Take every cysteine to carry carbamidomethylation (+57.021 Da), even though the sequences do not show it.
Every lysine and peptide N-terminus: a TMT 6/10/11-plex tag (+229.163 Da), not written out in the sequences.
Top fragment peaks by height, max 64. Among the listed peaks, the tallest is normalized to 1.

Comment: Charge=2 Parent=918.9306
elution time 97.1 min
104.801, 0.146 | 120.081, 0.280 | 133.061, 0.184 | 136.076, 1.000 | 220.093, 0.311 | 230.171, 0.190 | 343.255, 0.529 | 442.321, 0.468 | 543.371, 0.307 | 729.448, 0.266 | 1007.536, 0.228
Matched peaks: {"133.061": "y1", "220.093": "y2", "343.255": "b1", "442.321": "b2", "543.371": "b3", "729.448": "b4", "1007.536": "b6", "120.081": "F immonium", "136.076": "Y immonium", "230.171": "cleaved tag"}
Ranking: {"LVTWYDNEFGYSN": "99%"}
Monoisotopic mass: 1835.8569 Da | Precursor error: -5.6 ppm | Explained intensity: 96% | Organism: Danio rerio | Measured neutral mass: 1835.847 Da | Order not fixed by the main ion series: Y5-D6, N7-Y11

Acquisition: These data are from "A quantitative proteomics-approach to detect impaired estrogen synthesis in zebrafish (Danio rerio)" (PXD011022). Sample species: Danio rerio. The sample: material: liver; time: 21 days exposure. Peptides were generated by digestion with trypsin. Instrument = Q Exactive.